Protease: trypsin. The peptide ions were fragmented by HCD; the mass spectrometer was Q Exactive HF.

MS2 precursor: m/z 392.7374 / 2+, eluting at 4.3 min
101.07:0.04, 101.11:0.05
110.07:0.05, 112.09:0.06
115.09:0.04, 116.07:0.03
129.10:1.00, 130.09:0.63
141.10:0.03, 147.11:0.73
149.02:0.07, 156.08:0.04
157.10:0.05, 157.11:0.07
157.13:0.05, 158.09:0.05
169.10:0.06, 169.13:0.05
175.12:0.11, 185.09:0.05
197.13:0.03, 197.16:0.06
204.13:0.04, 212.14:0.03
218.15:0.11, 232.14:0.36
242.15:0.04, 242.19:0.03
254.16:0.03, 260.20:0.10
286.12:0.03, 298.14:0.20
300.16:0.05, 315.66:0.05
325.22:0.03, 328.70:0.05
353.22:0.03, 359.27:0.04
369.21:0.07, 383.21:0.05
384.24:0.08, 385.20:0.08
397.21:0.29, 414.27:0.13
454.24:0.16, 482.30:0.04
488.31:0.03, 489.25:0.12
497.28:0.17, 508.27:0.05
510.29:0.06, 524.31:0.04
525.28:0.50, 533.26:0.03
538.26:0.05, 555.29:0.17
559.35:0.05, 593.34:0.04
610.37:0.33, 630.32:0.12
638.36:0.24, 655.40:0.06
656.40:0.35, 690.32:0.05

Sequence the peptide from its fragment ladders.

The uncharged mass of the precursor at m/z 392.7374 (2+) is 783.460 Da.

b fragments, read from the N-terminus, starting with one proton (1.007):
b2 254.16: +253.15 = a mass that would fit P + R
b3 383.21: +129.05 = E
b4 454.24: +71.03 = A
b5 525.28: +71.04 = A
b6 638.36: +113.08 = L/I
Between the last b ion and the whole peptide (MH+ - H2O): 128.10 = K

So far the sequence reads (253.15 Da)EAALK, with masses in place of the unread parts. Each L may be isoleucine.

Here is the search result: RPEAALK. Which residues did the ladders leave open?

RP weighs 253.154, for the gap of 253.15.
Calculated mass 783.460 Da; observed 783.460 Da.

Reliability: very strong, 99%
Fragment assignments: 101.11 = imm K | 112.09 = imm R-17 | 129.10 = y1-18 | 130.09 = y1-17 | 147.11 = y1 | 242.19 = y2-18 | 254.16 = b2 | 260.20 = y2 | 298.14 = internal PEA | 383.21 = b3 | 454.24 = b4 | 497.28 = a5 | 525.28 = b5 | 610.37 = a6 | 638.36 = b6